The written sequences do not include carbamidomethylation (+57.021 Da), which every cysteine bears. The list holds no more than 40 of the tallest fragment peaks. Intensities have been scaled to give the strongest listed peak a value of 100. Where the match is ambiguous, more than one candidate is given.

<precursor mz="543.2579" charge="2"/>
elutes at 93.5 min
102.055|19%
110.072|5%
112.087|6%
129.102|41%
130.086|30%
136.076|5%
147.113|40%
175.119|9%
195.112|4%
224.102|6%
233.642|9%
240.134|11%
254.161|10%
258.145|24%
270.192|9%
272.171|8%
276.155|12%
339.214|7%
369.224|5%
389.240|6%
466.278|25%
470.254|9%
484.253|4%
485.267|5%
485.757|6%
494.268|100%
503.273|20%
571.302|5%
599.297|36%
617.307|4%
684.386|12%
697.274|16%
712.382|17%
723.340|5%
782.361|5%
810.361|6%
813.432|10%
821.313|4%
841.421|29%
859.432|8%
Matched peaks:
immonium E: 102.055
immonium R-17: 112.087
y1-18: 129.102
y1-17: 130.086
y1: 147.113
y2-18: 258.145
b2: 270.192
y2: 276.155
b3-98: 339.214
y3: 389.240
b4-98: 470.254
precursor-98(2+): 494.268
b5-98: 599.297
b5: 697.274
b6-98: 712.382
a6: 782.361
b6: 810.361
b7-98: 841.421
Ranked matches:
1. RLS(ph)MEIEK: 90%
2. S(ph)RIMELEK: 10%
PTMs: phosphorylation on S3
Molecular formula: C42H77N12O17PS
Theoretical neutral mass: 1084.4988 Da
Intensity explained: 70%
From protein: Merlin (NF2, P35240)
Position in protein: 516-523
Observed mass: 1084.501 Da
Order taken from the database: R1-L2, S3-E5

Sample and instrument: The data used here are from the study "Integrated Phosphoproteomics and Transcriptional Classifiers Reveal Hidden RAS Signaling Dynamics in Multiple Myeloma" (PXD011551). Source organism: Homo sapiens. Recorded for this sample: health: multiple myeloma; strain: MM.1S; extract: phosphopeptide enrichment (Fe3+-IMAC). Proteins were cut into peptides with trypsin. Fragmentation by HCD; spectra measured on Q Exactive Plus.